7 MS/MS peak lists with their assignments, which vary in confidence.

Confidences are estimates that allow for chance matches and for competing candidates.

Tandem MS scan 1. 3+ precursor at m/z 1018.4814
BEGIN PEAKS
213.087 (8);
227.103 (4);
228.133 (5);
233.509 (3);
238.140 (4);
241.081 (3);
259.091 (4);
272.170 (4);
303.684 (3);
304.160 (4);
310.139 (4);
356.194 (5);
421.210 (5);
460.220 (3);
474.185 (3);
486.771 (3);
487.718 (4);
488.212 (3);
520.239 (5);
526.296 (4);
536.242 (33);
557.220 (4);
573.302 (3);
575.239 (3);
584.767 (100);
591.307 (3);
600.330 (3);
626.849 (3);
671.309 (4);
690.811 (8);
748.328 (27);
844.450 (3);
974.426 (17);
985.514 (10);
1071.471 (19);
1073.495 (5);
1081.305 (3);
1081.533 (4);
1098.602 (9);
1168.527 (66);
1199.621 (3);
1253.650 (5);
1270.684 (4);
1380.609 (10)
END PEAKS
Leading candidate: NLQGLLQM(ox)AITAGSEEPDPPPEPMSEER via the M+1 peak, 0.99
Assignments: 213.087 (int. PD), 227.103 (int. EP), 228.133 (b2), 241.081 (int. EE-H2O), 259.091 (int. EE), 304.160 (y2), 310.139 (int. PDP), 356.194 (b3), 421.210 (int. PPPE), 460.220 (int. LQM(ox)A), 487.718 (y8++), 488.212 (y8++ M+1), 520.239 (y4), 526.296 (b5), 536.242 (y9++), 584.767 (y10++), 690.811 (y12++), 748.328 (y6), 974.426 (y8), 985.514 (b9), 1071.471 (y9), 1098.602 (b10), 1168.527 (y10), 1199.621 (b11), 1253.650 (b12-NH3), 1270.684 (b12), 1380.609 (y12)

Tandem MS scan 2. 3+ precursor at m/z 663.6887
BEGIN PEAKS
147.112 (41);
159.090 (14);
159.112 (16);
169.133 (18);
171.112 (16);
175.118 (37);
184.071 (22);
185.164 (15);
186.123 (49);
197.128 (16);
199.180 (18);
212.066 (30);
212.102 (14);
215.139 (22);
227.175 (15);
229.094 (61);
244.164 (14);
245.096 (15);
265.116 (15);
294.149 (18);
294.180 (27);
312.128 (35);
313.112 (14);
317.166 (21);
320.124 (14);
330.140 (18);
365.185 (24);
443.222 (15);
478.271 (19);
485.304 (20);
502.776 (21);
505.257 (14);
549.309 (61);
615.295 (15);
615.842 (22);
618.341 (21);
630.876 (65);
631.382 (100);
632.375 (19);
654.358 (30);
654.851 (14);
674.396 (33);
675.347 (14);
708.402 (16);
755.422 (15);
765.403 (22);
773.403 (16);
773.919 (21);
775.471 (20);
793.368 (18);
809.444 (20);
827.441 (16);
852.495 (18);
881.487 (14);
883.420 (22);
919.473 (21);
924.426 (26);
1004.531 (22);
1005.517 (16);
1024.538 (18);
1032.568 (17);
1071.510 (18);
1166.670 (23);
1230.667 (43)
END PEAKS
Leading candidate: NNTLMGKPTEGALIALAM(ox)K, 0.99
Assignments: 147.112 (y1), 212.066 (b2-NH3), 229.094 (b2), 294.149 (y2), 312.128 (b3-H2O), 313.112 (b3-NH3), 317.166 (int. MGK), 330.140 (b3), 365.185 (y3), 443.222 (b4), 478.271 (y4), 485.304 (y5-CH4SO), 549.309 (y5), 615.842 (y12++), 708.402 (y14++), 765.403 (y15-NH3++), 773.919 (y15++), 775.471 (y7), 1032.568 (y10), 1166.670 (y12-CH4SO), 1230.667 (y12)

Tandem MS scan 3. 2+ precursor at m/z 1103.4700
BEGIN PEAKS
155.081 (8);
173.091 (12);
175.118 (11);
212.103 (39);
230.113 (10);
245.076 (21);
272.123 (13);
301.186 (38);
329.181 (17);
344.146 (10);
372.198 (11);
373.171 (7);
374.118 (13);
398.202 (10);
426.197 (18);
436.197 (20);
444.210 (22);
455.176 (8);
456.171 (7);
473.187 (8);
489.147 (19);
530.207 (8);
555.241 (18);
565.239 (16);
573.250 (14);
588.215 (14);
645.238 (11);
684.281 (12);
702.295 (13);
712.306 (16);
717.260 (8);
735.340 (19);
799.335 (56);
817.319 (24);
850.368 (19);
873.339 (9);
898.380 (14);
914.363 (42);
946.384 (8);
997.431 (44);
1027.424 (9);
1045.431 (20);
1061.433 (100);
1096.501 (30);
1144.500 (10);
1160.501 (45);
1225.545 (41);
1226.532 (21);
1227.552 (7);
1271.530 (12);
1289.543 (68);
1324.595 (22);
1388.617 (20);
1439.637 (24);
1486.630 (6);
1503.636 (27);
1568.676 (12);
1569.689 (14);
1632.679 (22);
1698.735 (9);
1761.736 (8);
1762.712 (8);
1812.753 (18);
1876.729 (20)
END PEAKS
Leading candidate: ATGVDEEDVEVFDSFENM(ox)R via the M+1 peak, 0.99
Assignments: 155.081 (b2-H2O), 173.091 (b2), 175.118 (y1), 212.103 (b3-H2O), 230.113 (b3), 245.076 (int. DE), 272.123 (int. GVD), 301.186 (a4), 329.181 (b4), 344.146 (int. VDE), 372.198 (y3-CH4SO), 373.171 (int. TGVD), 374.118 (int. DEE), 426.197 (b5-H2O), 436.197 (y3), 444.210 (b5), 473.187 (int. VDEE), 489.147 (int. DEED), 555.241 (b6-H2O), 565.239 (y4), 573.250 (b6), 684.281 (b7-H2O), 702.295 (b7), 712.306 (y5), 735.340 (y6-CH4SO), 799.335 (y6), 817.319 (b8), 850.368 (y7-CH4SO), 898.380 (b9-H2O), 914.363 (y7), 997.431 (y8-CH4SO), 1027.424 (b10-H2O), 1045.431 (b10), 1061.433 (y8), 1096.501 (y9-CH4SO), 1144.500 (b11), 1160.501 (y9), 1225.545 (y10-CH4SO), 1226.532 (y10-CH4SO M+1), 1227.552 (y10-CH4SO M+2), 1271.530 (y10-H2O), 1289.543 (y10), 1388.617 (y11), 1439.637 (y12-CH4SO), 1503.636 (y12), 1568.676 (y13-CH4SO), 1569.689 (y13-CH4SO M+1), 1632.679 (y13), 1761.736 (y14), 1762.712 (y14 M+1), 1812.753 (y15-CH4SO)

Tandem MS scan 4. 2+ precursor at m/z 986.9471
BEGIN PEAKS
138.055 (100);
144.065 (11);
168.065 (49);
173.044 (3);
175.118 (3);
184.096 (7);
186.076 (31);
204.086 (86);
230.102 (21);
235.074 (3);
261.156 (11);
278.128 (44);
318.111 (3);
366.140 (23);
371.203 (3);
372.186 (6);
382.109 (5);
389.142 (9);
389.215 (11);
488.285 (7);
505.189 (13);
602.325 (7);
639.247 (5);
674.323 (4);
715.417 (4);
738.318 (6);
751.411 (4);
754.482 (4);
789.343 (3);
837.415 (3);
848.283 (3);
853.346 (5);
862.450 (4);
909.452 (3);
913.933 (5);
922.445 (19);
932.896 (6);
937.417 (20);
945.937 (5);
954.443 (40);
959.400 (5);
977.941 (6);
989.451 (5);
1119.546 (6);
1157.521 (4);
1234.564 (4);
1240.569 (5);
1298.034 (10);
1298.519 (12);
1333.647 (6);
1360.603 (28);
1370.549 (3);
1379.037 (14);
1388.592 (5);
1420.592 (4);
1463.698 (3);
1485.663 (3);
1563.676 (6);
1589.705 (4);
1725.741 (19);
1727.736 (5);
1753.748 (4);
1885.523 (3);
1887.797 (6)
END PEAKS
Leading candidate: no confident match

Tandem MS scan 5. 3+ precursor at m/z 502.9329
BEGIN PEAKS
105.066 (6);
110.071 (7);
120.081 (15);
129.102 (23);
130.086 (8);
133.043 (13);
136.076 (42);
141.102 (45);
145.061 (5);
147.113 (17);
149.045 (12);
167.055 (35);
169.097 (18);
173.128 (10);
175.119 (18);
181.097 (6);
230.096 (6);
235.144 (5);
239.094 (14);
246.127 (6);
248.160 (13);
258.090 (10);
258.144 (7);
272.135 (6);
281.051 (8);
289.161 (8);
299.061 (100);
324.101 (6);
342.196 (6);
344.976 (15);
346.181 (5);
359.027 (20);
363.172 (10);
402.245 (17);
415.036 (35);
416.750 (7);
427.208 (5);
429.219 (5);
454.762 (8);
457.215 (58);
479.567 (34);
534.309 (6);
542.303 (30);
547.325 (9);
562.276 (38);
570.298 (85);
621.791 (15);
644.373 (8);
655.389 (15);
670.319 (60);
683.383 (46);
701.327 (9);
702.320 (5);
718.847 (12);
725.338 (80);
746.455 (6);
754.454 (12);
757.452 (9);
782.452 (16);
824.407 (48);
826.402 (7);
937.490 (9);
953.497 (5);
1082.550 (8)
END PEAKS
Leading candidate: RDGQILVYC(cam)LNR, 0.99
Assignments: 133.043 (immonium C(cam)), 136.076 (immonium Y), 175.119 (y1), 272.135 (b2), 289.161 (y2), 342.196 (b6++), 363.172 (y5++), 402.245 (y3), 429.219 (a4), 457.215 (b4), 542.303 (a5), 562.276 (y4), 570.298 (b5), 655.389 (a6), 683.383 (b6), 725.338 (y5), 754.454 (a7), 782.452 (b7), 824.407 (y6), 937.490 (y7)

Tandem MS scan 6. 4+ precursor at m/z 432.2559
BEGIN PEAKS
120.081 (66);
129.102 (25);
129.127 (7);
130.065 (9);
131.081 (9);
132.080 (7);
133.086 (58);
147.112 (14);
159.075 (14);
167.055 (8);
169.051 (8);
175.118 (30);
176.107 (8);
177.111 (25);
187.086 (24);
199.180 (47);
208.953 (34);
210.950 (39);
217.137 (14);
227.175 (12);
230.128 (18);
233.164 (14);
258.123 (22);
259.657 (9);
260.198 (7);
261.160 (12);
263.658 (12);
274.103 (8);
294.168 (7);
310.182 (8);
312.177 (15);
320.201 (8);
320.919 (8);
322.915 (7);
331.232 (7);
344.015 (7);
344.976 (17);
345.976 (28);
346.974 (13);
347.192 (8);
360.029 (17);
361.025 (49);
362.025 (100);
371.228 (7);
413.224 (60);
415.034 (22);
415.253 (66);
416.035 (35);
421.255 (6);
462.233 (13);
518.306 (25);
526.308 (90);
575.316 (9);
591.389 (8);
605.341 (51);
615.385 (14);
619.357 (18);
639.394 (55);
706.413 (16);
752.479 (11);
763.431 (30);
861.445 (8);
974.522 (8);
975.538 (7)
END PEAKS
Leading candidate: unidentified

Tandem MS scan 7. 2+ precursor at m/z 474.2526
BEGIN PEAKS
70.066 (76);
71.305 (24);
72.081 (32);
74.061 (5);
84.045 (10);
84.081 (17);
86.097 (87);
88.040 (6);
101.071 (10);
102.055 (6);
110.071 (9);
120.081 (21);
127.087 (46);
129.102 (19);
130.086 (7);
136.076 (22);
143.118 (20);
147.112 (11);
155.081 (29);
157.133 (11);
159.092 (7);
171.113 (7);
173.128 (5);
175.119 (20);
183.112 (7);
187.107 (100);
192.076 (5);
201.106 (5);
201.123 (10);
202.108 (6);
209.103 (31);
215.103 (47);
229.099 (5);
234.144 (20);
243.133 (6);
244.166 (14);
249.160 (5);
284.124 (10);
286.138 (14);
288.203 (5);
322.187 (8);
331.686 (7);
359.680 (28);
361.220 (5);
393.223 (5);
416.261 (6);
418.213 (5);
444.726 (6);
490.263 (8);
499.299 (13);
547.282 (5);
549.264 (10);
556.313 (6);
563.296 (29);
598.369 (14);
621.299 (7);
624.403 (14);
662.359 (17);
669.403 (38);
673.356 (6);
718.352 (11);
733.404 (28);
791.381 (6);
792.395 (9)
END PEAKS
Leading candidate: DVAVM(ox)QLR, 0.90
Assignments: 72.081 (immonium V), 84.045 (immonium Q-NH3), 86.097 (immonium L/I), 88.040 (a1), 101.071 (immonium Q), 175.119 (y1), 187.107 (a2), 215.103 (b2), 286.138 (b3), 288.203 (y2), 331.686 (y5++), 416.261 (y3), 499.299 (y4-CH4SO), 563.296 (y4), 598.369 (y5-CH4SO), 662.359 (y5), 669.403 (y6-CH4SO), 733.404 (y6)

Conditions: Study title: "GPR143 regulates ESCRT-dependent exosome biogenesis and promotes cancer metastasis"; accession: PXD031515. The material is from Homo sapiens. Acquisition was done on Q Exactive.